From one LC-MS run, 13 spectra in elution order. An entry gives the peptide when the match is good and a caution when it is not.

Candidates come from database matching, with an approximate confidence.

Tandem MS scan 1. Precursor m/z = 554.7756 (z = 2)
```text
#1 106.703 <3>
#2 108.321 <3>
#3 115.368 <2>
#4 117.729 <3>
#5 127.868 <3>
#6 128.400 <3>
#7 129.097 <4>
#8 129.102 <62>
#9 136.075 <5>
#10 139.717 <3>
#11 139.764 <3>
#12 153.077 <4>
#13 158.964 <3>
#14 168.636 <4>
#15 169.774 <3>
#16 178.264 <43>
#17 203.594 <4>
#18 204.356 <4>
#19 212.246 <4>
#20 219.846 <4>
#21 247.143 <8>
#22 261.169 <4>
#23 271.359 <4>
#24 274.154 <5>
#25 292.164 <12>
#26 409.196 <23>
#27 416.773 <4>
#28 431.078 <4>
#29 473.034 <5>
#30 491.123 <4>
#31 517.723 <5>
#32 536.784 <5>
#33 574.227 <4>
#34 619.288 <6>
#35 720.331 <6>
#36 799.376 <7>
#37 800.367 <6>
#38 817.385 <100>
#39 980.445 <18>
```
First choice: KYPTC[Propionamide]NSPK
Match confidence: 70%
Ions assigned: y1-H2O at 129.10; imm Y at 136.08; b2-H2O at 274.15; b2 at 292.16; y7(2+) at 409.20; internal PTC[Propionamide]NS at 574.23; y5 at 619.29; y6 at 720.33; y7-H2O at 799.38; y7-NH3 at 800.37; y7 at 817.39; y8 at 980.45

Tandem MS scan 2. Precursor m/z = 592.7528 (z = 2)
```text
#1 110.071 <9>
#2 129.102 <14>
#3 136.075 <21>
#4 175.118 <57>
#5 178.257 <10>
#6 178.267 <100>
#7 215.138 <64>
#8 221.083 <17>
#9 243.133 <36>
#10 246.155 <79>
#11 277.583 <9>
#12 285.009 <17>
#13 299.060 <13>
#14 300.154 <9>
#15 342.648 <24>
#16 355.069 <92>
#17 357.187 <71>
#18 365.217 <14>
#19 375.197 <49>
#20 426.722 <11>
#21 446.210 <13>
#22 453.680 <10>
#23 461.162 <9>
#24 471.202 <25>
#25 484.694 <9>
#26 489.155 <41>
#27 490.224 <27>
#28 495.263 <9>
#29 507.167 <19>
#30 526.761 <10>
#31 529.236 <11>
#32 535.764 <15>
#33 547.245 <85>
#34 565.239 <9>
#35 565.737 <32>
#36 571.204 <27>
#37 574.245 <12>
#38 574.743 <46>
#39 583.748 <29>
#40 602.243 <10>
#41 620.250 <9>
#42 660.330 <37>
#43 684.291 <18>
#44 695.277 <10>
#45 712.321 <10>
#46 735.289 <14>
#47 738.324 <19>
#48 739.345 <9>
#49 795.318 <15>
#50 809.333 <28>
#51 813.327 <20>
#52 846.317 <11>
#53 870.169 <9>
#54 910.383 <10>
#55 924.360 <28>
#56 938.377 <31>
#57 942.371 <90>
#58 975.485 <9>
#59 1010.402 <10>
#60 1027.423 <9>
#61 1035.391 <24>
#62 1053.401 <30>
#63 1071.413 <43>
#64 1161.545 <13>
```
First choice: IEEELGDEAR, carrying an aluminium ion in place of three protons (+23.958 Da) at an undetermined site
Match confidence: 90%
Ions assigned: y1 at 175.12; a2 at 215.14; b2 at 243.13; y2 at 246.16; y3-H2O at 357.19; y3 at 375.20; y4 at 490.22; b4-H2O at 507.17; y5-H2O at 529.24; y5 at 547.25; parent-H2O(2+) at 583.75; b5-H2O at 620.25; y6 at 660.33; b6 at 695.28; y7-H2O at 795.32; y7 at 813.33; y8-H2O at 924.36; y8 at 942.37; y9-H2O at 1053.40; y9 at 1071.41

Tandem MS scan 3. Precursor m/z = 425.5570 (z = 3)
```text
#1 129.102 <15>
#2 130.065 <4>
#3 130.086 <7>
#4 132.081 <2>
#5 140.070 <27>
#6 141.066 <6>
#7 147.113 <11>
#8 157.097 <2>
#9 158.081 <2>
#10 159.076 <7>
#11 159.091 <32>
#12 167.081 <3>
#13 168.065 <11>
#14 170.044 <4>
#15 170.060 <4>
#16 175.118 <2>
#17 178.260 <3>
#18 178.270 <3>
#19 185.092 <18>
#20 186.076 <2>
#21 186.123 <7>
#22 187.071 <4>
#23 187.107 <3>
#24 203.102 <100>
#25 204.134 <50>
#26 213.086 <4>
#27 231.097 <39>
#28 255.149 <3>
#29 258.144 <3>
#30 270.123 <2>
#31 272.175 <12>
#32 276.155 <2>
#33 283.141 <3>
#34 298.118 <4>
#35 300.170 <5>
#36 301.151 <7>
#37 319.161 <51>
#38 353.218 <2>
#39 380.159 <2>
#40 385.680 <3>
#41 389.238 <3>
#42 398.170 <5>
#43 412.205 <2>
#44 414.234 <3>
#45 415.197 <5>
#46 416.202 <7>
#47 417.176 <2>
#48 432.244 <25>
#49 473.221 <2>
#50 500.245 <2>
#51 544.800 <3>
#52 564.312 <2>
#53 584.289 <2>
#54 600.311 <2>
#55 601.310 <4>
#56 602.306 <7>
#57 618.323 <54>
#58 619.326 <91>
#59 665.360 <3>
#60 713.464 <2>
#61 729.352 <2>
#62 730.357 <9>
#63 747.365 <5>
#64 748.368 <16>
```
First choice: AN[Deamidated]DRLDTVIEK
Match confidence: 60%
Ions assigned: y1-H2O at 129.10; y1-NH3 at 130.09; y1 at 147.11; a2 at 159.08; b2-NH3 at 170.04; b2 at 187.07; y2-H2O at 258.14; y2 at 276.16; y3 at 389.24; y9(2+) at 544.80

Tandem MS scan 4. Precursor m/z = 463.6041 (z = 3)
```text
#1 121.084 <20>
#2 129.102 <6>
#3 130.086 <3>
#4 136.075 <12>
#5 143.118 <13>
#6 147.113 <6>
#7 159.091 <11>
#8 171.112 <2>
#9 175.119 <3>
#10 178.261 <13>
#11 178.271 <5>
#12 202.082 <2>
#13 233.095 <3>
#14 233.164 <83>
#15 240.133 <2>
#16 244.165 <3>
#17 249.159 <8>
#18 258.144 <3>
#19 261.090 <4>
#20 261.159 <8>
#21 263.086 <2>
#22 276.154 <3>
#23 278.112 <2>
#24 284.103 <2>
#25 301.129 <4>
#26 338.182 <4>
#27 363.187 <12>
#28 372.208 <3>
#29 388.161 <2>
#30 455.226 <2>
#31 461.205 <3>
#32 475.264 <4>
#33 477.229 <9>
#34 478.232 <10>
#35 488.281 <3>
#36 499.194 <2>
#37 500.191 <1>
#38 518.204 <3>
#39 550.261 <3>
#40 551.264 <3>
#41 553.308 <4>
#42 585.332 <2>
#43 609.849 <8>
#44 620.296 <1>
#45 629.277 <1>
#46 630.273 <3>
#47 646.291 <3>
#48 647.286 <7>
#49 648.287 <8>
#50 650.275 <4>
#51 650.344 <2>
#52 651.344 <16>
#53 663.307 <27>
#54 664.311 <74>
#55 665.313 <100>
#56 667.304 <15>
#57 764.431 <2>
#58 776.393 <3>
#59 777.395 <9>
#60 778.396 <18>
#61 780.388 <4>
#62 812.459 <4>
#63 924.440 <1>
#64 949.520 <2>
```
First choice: AVLGVHNLLNNPK
Match confidence: 90%
Formula: C62H105N19O17 | Calculated mass: 1387.7936 Da | Share of listed intensity explained: 9% | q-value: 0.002
Ions assigned: y1-H2O at 129.10; y1-NH3 at 130.09; a2 at 143.12; y1 at 147.11; b2 at 171.11; y2 at 244.17; y4-NH3 at 455.23; y8(2+) at 475.26; y10(2+) at 553.31; y5 at 585.33; y11(2+) at 609.85; y7 at 812.46; y8 at 949.52

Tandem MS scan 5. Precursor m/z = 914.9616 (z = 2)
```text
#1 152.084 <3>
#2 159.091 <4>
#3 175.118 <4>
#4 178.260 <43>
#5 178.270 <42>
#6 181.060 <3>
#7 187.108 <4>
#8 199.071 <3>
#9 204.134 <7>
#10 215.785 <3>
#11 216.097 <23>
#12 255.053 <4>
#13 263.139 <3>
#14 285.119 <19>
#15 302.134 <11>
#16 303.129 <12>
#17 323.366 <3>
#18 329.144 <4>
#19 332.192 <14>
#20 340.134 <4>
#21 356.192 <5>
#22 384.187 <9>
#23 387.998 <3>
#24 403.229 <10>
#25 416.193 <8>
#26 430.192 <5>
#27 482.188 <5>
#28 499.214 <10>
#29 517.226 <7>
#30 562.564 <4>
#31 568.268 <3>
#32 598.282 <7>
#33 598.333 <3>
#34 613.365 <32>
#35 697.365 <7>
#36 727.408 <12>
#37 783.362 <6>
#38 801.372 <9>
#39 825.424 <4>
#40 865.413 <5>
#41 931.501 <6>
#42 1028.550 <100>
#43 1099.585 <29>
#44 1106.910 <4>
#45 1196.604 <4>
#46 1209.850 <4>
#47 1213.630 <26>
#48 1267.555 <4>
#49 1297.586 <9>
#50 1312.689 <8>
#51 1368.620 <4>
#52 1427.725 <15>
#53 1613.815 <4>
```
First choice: SQSVDVNAPGFNPLAGAGK
Match confidence: 75%
Ions assigned: y2-NH3 at 187.11; b2-NH3 at 199.07; y2 at 204.13; b2 at 216.10; b3-H2O at 285.12; internal SVD at 302.13; b3 at 303.13; internal DVN at 329.14; y4 at 332.19; b4-H2O at 384.19; y5 at 403.23; internal PGFN at 416.19; internal QSVD at 430.19; b5-H2O at 499.21; b5 at 517.23; b6-H2O at 598.28; y7 at 613.37; y8 at 727.41; b8-H2O at 783.36; b8 at 801.37; y10 at 931.50; y11 at 1028.55; y12 at 1099.59; y13-NH3 at 1196.60; y13 at 1213.63; y14 at 1312.69; y15 at 1427.73; y17 at 1613.82

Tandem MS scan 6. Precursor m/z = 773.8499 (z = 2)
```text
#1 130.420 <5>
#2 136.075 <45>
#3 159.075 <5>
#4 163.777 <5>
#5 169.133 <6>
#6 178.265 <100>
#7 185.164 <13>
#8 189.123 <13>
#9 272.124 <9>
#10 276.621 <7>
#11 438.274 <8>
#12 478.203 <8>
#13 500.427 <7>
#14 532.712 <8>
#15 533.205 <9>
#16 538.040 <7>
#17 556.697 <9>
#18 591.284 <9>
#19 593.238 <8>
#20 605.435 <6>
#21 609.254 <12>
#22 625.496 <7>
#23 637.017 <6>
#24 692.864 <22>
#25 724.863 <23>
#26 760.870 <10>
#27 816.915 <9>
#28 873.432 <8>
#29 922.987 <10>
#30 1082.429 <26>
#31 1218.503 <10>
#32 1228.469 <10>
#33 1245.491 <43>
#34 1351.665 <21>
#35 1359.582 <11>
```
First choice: EYHYGNNFGYIVA
Match confidence: 80%
Ions assigned: imm Y at 136.08; y2 at 189.12; b9-H2O(2+) at 532.71; b9-NH3(2+) at 533.21; b4 at 593.24; b9 at 1082.43; b10-NH3 at 1228.47; b10 at 1245.49

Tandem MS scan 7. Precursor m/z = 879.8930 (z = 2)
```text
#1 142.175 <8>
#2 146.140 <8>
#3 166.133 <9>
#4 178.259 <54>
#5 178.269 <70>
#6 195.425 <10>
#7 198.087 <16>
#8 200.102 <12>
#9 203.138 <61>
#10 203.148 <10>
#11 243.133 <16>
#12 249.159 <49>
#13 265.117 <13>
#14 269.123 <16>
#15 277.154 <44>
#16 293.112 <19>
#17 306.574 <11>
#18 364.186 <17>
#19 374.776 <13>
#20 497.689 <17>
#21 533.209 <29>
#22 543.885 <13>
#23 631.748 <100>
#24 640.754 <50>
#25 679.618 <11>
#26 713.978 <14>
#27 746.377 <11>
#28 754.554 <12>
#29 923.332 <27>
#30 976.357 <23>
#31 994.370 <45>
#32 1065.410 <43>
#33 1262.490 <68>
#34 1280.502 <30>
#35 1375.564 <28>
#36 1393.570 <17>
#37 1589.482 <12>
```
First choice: YEGSGEDGGAAAQSLYIA
Match confidence: 90%
Formula: C75H111N19O30 | Calculated mass: 1757.7744 Da | Share of listed intensity explained: 40% | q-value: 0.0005
Ions assigned: internal GAA at 200.10; y2 at 203.14; a2 at 265.12; b2 at 293.11; internal SLY at 364.19; b10 at 923.33; b11-H2O at 976.36; b11 at 994.37; b12 at 1065.41; b14-H2O at 1262.49; b14 at 1280.50; b15-H2O at 1375.56; b15 at 1393.57

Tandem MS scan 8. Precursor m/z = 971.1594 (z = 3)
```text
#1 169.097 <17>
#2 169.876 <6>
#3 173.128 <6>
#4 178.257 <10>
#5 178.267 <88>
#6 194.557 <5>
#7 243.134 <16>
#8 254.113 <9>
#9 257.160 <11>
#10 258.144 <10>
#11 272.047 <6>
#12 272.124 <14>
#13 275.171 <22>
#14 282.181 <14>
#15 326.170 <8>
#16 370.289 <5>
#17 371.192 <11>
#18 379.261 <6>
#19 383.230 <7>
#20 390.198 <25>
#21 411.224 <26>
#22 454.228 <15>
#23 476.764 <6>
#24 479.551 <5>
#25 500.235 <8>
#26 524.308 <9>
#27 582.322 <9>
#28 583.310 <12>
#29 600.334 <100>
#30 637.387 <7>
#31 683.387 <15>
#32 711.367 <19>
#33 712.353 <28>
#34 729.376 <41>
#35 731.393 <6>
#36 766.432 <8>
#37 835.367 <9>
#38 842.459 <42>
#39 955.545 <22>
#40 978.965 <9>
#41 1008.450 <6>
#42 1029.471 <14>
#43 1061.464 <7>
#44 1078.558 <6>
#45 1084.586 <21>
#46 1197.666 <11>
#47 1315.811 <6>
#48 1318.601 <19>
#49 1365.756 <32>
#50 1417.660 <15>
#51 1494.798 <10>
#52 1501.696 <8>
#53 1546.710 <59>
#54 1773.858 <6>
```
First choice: STTVETTDPEKEVEPALELLEPIDQK
Match confidence: 99%
Formula: C126H207N29O49 | Calculated mass: 2910.4597 Da | Share of listed intensity explained: 76% | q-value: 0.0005
Ions assigned: internal PA at 169.10; internal LE at 243.13; y2-H2O at 257.16; y2-NH3 at 258.14; b3-H2O at 272.12; y2 at 275.17; internal PAL at 282.18; internal VEP at 326.17; b4-H2O at 371.19; y3 at 390.20; internal EPAL at 411.22; internal PIDQ at 454.23; b5-H2O at 500.24; internal PALEL at 524.31; y5-H2O at 582.32; y5-NH3 at 583.31; y5 at 600.33; internal PALELL at 637.39; y12(2+) at 683.39; y6-H2O at 711.37; y6-NH3 at 712.35; y6 at 729.38; b8 at 835.37; y7 at 842.46; y8 at 955.55; b18(2+) at 978.97; b10 at 1061.46; y9 at 1084.59; y10 at 1197.67; b12 at 1318.60; y12 at 1365.76; b13 at 1417.66; y13 at 1494.80; b14 at 1546.71

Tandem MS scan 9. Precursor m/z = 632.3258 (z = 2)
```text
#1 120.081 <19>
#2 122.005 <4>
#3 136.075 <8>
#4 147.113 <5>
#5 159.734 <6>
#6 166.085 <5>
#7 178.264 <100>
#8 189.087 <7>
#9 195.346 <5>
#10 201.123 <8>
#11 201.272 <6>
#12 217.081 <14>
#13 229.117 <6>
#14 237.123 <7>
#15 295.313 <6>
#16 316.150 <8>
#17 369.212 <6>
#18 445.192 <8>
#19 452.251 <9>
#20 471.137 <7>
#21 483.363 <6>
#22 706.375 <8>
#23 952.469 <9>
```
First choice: SEVEIPATVTAF
Match confidence: 99%
Formula: C57H90N12O20 | Calculated mass: 1262.6394 Da | Share of listed intensity explained: 31% | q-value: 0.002
Ions assigned: imm F at 120.08; y1 at 166.09; a2 at 189.09; b2 at 217.08; y2 at 237.12; b3 at 316.15; internal PATV at 369.21; b4 at 445.19; y7 at 706.38

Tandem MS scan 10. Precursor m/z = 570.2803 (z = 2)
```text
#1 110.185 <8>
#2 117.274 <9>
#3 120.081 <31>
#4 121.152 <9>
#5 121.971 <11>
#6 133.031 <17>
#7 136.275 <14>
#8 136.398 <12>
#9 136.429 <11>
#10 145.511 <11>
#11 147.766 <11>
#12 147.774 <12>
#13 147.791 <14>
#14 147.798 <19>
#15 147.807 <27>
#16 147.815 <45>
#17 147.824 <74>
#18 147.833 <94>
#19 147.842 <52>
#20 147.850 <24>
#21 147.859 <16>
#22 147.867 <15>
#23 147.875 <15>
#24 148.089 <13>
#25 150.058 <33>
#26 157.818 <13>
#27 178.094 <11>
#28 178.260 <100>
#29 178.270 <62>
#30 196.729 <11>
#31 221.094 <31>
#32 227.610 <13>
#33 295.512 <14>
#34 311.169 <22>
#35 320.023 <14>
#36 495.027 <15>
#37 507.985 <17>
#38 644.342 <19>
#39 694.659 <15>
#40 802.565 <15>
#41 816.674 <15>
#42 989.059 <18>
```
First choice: YGLPVNFQAM
Match confidence: 60%
Ions assigned: imm F at 120.08; y1 at 150.06; b2 at 221.09; b6 at 644.34

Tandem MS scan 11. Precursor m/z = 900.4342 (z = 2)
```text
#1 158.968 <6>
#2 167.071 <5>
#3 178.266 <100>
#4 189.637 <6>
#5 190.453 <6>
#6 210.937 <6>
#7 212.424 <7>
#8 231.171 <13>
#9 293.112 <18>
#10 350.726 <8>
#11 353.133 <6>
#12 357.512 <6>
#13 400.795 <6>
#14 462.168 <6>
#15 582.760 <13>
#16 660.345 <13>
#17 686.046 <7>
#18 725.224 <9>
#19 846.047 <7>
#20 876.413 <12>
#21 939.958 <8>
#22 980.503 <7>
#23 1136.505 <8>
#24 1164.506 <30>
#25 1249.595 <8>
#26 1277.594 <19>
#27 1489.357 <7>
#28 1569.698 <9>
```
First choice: DRFQLTDC[Carbamidomethyl]QIYEVL
Match confidence: 90%
Formula: C79H122N20O26S | Calculated mass: 1798.8560 Da | Share of listed intensity explained: 33% | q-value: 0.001
Ions assigned: y2 at 231.17; b9(2+) at 582.76; b5 at 660.35; b7 at 876.41; b9 at 1164.51; a10 at 1249.60; b10 at 1277.59; b12 at 1569.70

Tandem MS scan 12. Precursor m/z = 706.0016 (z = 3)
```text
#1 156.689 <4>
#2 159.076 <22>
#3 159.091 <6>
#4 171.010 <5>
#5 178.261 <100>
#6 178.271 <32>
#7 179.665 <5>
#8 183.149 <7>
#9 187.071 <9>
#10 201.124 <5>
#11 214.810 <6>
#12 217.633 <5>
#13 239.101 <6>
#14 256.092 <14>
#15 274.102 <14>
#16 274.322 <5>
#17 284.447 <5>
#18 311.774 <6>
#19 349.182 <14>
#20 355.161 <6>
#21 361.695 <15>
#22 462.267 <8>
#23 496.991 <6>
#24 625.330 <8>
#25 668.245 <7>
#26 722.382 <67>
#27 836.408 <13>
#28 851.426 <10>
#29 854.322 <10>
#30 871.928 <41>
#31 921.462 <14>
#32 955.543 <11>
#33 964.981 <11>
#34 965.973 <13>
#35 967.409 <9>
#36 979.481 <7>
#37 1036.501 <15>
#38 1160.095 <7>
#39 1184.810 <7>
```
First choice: DASVAEAWLLGQEPYLSSR plus an aluminium ion in place of three protons (+23.958 Da), site not determined
Match confidence: 90%
Ions assigned: a2 at 159.08; imm W at 159.09; b2 at 187.07; internal LS at 201.12; b3-H2O at 256.09; b3 at 274.10; y3 at 349.18; b4-H2O at 355.16; y6(2+) at 361.70; y4 at 462.27; y5 at 625.33; b7 at 668.25; y6 at 722.38; y7 at 851.43; b8 at 854.32; b9 at 967.41; y8 at 979.48; y9 at 1036.50

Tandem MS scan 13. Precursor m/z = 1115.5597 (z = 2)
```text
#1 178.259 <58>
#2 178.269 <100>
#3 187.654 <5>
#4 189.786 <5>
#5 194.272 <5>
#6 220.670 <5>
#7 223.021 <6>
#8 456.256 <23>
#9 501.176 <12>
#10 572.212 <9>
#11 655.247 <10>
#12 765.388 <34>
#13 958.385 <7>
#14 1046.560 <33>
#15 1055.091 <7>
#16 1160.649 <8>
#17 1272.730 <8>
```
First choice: C[Pyro-carbamidomethyl]VGSGGATEGVLLPLAPPDPSPR
Match confidence: 35%
Ions assigned: y4 at 456.26; b6 at 501.18; b7 at 572.21; b8-H2O at 655.25; y7 at 765.39; b11 at 958.39; y10 at 1046.56; y12 at 1272.73

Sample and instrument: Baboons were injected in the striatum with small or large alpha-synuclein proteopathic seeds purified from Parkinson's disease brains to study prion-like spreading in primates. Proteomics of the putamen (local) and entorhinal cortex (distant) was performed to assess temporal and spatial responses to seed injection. Sample conditions: organism: Papio (baboon). Enzyme used for proteolysis: trypsin. Which instrument and fragmentation? Orbitrap Fusion Lumos and HCD.